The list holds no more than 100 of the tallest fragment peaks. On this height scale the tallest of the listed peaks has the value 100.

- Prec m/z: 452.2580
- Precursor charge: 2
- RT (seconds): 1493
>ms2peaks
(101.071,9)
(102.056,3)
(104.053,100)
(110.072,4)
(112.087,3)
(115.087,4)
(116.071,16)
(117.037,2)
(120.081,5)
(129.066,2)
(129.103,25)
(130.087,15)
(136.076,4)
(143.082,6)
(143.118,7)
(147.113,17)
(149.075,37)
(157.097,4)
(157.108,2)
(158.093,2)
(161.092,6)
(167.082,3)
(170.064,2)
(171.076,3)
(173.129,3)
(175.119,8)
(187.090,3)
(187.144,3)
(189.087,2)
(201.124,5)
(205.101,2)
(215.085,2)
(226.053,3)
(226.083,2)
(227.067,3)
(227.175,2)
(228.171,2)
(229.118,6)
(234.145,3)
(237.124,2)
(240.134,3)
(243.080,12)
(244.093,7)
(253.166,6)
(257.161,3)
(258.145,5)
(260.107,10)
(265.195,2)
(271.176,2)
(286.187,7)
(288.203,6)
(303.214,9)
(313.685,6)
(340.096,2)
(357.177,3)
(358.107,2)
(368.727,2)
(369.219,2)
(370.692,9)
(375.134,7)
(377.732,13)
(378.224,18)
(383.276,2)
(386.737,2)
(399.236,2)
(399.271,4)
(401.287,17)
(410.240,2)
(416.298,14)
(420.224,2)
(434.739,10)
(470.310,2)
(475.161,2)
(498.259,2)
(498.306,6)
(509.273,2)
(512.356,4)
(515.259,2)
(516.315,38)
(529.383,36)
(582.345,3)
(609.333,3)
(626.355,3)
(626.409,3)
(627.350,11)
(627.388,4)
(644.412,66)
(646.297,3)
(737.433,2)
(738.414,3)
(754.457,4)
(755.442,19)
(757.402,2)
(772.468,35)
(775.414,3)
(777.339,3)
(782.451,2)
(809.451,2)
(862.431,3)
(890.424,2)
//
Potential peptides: {"MQDLLRK": "99%"}
Formula: C38H70N12O11S | Share of listed intensity explained: 60% | Bonds covered: 6 of 6 | Protein: Caspase-7 (Casp7, P97864) | Protein positions: 119-125 | Taxon: Mus musculus | Neutral mass: 902.501 Da | Order taken from the database: none
Annotated peaks: 147.113: y(1), 303.214: y(2), 416.298: y(3), 529.383: y(4), 265.195: y(4)^2+, 644.412: y(5), 772.468: y(6), 386.737: y(6)^2+, 260.107: b(2), 375.134: b(3), 757.402: b(6), 129.103: y(1)-H2O, 130.087: y(1)-NH3, 286.187: y(2)-NH3, 399.271: y(3)-NH3, 512.356: y(4)-NH3, 627.388: y(5)-NH3, 754.457: y(6)-H2O, 755.442: y(6)-NH3, 377.732: y(6)-H2O^2+, 378.224: y(6)-NH3^2+, 243.080: b(2)-NH3, 358.107: b(3)-NH3, 370.692: b(6)-NH3^2+, 201.124: int DL-CO, 227.175: int LL, 229.118: int DL, 244.093: int QD, 357.177: int QDL, 383.276: int LLR, 498.306: int DLLR, 101.071: Q immonium, 104.053: M immonium, 112.087: R-NH3 immonium

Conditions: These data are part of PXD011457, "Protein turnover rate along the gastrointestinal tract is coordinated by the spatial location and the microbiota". Sample from Mus musculus. For digestion, trypsin was used. The spectra were recorded with HCD fragmentation.